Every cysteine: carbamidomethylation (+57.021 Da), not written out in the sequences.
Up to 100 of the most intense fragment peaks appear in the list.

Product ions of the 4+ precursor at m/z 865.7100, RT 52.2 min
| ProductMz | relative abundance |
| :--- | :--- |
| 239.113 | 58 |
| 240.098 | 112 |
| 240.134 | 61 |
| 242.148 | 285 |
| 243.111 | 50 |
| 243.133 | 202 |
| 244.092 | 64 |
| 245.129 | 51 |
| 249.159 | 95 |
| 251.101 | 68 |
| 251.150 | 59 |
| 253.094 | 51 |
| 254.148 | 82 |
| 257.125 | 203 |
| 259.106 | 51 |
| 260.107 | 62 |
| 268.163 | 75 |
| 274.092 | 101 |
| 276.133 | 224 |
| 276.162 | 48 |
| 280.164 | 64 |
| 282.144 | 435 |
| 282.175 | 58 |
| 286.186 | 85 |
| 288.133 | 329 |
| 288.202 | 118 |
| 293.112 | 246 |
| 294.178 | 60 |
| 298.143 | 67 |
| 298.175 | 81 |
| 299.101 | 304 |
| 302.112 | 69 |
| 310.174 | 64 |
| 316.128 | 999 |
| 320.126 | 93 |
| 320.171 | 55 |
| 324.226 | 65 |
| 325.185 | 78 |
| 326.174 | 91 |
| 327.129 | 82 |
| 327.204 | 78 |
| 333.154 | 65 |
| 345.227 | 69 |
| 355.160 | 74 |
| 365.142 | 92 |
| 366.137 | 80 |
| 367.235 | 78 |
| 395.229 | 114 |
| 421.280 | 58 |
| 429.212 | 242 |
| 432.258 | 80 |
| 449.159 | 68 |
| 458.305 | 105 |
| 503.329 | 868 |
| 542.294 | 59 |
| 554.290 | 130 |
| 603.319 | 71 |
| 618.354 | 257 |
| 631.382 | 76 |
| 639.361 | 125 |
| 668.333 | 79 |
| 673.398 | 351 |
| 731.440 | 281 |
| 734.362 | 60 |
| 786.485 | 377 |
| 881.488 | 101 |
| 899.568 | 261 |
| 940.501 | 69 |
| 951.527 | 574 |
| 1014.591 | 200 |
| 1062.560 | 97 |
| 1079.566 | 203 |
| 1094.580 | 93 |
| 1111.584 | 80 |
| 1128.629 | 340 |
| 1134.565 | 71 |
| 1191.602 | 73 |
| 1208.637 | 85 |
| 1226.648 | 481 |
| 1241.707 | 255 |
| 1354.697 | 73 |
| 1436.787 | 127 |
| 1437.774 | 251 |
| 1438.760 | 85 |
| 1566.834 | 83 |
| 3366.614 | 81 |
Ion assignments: 286.186 is y2-NH3 | 288.133 is a2 | 316.128 is b2 | 325.185 is PIN internal | 333.154 is FQG internal | 429.212 is b3 | 503.329 is y4 | 542.294 is b4 | 618.354 is y5 | 731.440 is y6 | 951.527 is y8 | 1062.560 is y9-NH3 | 1208.637 is y10-H2O | 1226.648 is y10 | 1436.787 is y12
Suggested sequence: WELLQQMNVGTRPINLEPIFQGYIDSLKR at M+1
Assignment confidence: 0.85
Alternatives: none
Modified residues: none; Molecular formula: C157H248N42O44S; Intensity explained: 35%; Backbone bonds with an ion: 9 of 28; Source protein: Keratin, type II cytoskeletal 2 epidermal (KRT2, P35908); Protein's organism: Homo sapiens

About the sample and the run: Species of origin: Homo sapiens. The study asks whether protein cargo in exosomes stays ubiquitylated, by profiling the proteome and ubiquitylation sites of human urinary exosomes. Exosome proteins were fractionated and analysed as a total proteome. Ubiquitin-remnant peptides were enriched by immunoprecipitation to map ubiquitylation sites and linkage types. Sample conditions: material: urinary exosomes. Digestion of the proteins employed trypsin. The data were collected using HCD fragmentation.